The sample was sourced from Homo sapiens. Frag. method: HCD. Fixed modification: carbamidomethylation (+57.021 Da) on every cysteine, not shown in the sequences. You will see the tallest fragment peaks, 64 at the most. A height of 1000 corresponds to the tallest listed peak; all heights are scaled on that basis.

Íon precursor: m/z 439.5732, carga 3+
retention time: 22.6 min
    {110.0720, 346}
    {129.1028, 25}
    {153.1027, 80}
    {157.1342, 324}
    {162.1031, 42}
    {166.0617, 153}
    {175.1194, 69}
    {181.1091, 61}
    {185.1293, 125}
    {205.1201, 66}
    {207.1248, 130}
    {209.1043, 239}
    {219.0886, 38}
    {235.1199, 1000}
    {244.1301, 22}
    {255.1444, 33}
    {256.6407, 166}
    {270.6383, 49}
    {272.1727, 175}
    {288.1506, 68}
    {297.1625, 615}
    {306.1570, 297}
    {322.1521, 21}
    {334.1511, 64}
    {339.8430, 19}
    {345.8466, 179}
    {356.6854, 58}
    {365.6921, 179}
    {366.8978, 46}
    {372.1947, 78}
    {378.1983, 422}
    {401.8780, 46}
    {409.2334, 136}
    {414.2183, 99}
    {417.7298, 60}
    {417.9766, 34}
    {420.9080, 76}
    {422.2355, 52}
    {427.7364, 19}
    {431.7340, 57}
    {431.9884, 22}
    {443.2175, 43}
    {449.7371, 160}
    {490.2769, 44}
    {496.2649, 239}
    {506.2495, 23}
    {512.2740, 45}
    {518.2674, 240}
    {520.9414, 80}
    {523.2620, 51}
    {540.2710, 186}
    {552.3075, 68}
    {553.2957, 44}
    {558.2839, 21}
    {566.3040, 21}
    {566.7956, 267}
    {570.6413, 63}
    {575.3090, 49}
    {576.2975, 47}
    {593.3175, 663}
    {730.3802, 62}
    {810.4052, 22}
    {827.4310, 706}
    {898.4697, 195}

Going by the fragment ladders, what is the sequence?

The neutral mass is 1315.698 Da for the 3+ precursor at m/z 439.5732.

Take water plus a proton (19.018) as the start and read the y series from the C-terminus:
y1 175.1194: +156.1016 = R
y2 272.1727: +97.0533 = P
y3 409.2334: +137.0607 = H
y4 496.2649: +87.0315 = S
y5 593.3175: +97.0526 = P
y6 730.3802: +137.0627 = H
y7 827.4310: +97.0508 = P
y8 898.4697: +71.0387 = A
Step from the final y ion to the whole peptide (MH+): 418.24 = a stretch of undetermined residues

b ladder, read from the N-terminal end, beginning with a proton (1.007):
b2 185.1293: +184.1220 = possibly A + L/I
b 490.2769: +305.1476 = a stretch of undetermined residues

From b 185.1293, y 898.4697 and the neutral mass: 234.11 = possibly A + Y, or F + S, or H + P

Combined: [184.1220][234.11]APHPSHPR. These steps give only the mass of each gap.

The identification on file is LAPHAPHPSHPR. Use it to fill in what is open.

- LA: calculated 184.121, observed 184.1220
- PH: calculated 234.112, observed 234.11
The peptide's calculated mass is 1315.690 Da.

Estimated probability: 99%
Peaks accounted for: 110.07 immonium H | 157.13 a2 | 175.12 y1 | 181.11 int HA-CO | 185.13 b2 | 205.12 y3 2+ | 207.12 int PH-CO | 209.10 int HA | 235.12 int PH | 255.14 y2-NH3 | 272.17 y2 | 297.16 y5 2+ | 306.16 int APH | 322.15 int HPS | 345.85 y9 3+ | 356.69 y6-H2O 2+ | 365.69 y6 2+ | 378.20 y10 3+ | 401.88 y11 3+ | 409.23 y3 | 414.22 y7 2+ | 443.22 int HAPH | 449.74 y8 2+ | 490.28 b5 | 496.26 y4 | 518.27 y9 2+ | 540.27 int PHAPH | 558.28 y10-NH3 2+ | 566.80 y10 2+ | 575.31 y5-H2O | 593.32 y5 | 730.38 y6 | 810.41 y7-NH3 | 827.43 y7 | 898.47 y8